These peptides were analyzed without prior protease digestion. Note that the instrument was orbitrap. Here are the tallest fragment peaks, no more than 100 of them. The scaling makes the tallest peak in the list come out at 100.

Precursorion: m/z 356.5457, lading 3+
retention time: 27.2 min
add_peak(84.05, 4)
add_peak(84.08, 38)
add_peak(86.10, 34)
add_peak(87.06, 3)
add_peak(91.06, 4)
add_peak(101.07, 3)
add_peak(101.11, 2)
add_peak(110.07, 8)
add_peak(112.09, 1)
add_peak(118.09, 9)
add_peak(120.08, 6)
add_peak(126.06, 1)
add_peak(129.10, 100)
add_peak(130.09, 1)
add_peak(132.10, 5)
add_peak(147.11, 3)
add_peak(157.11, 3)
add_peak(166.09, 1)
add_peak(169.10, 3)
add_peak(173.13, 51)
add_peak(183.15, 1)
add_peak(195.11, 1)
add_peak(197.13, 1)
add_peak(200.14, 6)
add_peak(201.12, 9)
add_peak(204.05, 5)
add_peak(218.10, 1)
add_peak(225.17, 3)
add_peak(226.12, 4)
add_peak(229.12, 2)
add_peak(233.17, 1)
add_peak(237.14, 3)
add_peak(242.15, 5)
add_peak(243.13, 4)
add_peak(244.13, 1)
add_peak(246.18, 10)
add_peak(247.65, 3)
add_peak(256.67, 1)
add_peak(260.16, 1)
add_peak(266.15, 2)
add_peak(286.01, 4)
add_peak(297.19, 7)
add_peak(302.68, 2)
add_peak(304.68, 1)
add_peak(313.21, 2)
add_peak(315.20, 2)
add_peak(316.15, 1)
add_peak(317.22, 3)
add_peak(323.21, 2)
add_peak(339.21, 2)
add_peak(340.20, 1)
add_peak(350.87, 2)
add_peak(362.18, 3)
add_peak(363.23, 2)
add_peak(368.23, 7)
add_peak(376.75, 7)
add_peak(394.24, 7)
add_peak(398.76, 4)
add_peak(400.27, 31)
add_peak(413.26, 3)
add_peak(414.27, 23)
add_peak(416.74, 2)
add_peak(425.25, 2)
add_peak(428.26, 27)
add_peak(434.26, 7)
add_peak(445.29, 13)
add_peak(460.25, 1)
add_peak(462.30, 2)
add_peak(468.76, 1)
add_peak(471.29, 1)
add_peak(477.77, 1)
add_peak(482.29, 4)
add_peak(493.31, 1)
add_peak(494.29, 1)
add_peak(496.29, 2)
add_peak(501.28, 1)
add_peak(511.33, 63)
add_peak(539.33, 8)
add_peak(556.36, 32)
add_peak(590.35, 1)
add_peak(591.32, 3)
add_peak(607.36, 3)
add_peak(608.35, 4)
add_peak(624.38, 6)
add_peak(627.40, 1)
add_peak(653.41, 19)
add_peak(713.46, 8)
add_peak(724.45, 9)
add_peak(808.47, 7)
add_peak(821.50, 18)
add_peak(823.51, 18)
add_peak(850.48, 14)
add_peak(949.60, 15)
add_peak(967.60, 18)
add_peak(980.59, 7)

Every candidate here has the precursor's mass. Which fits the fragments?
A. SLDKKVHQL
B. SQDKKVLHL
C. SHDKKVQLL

Answer: A, SLDKKVHQL. Matched b and y fragment ions: 11 for A, 3 for B and 3 for C.

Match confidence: high, 99%
Marked peaks: imm(Q-NH3) = 84.05, imm(K-NH3) = 84.08, imm(L/I) = 86.10, imm(Q) = 101.07, imm(K) = 101.11, imm(H) = 110.07, y1 = 132.10, a2 = 173.13, b2 = 201.12, y2-H2O = 242.15, y2-NH3 = 243.13, y2 = 260.16, b3 = 316.15, p-NH3(3+) = 350.87, y6-NH3(2+) = 368.23, y6(2+) = 376.75, y7-H2O(2+) = 425.25, y7(2+) = 434.26, b8-NH3(2+) = 460.25, b8(2+) = 468.76, y8-NH3(2+) = 482.29, y4 = 496.29, y5-NH3 = 607.36, y5 = 624.38, b6-H2O = 653.41, b7 = 808.47, y7-NH3 = 850.48, y8 = 980.59
Likely co-fragmented peptide: RLSAKPPAKV, 3+, precursor 356.23. Ions: y1 = 118.09, y2 = 246.18, y3 = 317.22, y4 = 414.27, b4 = 428.26, y5 = 511.33, b5 = 556.36, b8 = 821.50, b9 = 949.60